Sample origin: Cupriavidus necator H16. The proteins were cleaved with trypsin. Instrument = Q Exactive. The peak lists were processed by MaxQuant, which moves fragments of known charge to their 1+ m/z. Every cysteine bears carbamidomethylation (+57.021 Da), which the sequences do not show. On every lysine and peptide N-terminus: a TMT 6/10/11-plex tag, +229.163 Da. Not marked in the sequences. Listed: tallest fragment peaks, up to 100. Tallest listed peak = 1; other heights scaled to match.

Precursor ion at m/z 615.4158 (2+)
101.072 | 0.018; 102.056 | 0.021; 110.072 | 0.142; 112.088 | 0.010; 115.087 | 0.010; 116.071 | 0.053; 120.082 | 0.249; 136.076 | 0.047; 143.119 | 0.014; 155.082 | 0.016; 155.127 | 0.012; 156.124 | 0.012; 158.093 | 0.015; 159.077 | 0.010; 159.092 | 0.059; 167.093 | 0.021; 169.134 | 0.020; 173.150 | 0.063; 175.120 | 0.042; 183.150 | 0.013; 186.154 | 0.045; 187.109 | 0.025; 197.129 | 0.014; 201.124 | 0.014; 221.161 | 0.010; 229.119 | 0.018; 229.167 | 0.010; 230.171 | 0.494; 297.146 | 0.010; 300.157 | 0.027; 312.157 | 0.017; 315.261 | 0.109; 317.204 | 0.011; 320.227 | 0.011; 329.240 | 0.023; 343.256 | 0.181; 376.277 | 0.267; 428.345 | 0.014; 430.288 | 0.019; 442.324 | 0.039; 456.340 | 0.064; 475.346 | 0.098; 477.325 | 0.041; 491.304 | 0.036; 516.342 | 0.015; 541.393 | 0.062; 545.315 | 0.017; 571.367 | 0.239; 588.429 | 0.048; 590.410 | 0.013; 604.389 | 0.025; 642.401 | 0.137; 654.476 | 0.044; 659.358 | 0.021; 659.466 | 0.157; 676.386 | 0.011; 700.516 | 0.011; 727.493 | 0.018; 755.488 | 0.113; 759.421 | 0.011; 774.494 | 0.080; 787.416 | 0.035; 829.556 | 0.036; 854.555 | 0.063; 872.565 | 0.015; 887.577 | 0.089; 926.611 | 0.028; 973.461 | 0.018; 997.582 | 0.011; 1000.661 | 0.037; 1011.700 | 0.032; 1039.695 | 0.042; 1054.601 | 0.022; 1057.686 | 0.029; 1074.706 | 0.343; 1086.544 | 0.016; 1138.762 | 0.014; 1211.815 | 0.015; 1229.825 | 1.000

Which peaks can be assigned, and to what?
376.277 (y1 +K); 475.346 (y2 +V); 588.429 (y3 +L); 659.466 (y4 +A); 774.494 (y5 +D); 887.577 (y6 +L); 343.256 (b1 +L); 456.340 (b2 +L); 571.367 (b3 +D); 642.401 (b4 +A); 755.488 (b5 +L); 854.555 (b6 +V); 315.261 (a1); 428.345 (a2); 727.493 (a5); 1229.825 (precursor); 300.157 (int. LDA); 230.171 (cleaved tag)

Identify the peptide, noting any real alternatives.
- LLDALVK (0.99)